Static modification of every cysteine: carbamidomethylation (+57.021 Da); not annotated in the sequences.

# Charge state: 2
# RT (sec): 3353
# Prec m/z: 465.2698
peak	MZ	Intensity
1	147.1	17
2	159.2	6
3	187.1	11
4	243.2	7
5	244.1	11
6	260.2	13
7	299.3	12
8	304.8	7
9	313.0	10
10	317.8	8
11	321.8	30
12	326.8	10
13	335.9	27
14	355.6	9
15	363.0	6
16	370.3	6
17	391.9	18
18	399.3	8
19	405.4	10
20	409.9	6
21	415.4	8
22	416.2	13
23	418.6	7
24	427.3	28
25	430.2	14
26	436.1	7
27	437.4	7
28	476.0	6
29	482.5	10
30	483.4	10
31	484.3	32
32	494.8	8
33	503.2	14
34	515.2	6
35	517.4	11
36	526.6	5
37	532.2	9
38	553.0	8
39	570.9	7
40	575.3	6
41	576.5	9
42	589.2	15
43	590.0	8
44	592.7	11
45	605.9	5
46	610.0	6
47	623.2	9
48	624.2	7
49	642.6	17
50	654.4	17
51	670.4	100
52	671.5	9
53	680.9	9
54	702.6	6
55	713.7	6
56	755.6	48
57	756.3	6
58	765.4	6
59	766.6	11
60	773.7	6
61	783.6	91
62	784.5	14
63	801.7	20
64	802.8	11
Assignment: RAAQGWLK (secure, 99%)
Mods: none
Formula: C42H68N14O10
Precursor mass error: +0.8 ppm
Share of listed intensity explained: 40%
Cleavages seen: 6 of 7
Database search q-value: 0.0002
Protein's organism: Bos taurus
Measured neutral mass: 928.525 Da
Assignments: 147.1 y1, 260.2 y2, 503.2 y4, 702.6 y6, 299.3 b3, 427.3 b4, 484.3 b5, 670.4 b6, 783.6 b7, 765.4 b7-H2O, 399.3 a4, 159.2 Imm-W, 671.5 b6+i, 784.5 b7+i

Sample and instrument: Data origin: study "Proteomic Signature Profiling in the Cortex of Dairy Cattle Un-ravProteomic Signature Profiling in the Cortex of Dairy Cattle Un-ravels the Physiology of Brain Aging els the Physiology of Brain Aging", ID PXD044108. The sample was prepared from Bos taurus. Recorded for this sample: material: brain cortex; health: healthy; treatment: adult (7-12 years). The proteins underwent trypsin digestion. Recorded with CID fragmentation (instrument: LTQ Orbitrap). Expect fragment mass errors of up to 0.5 m/z.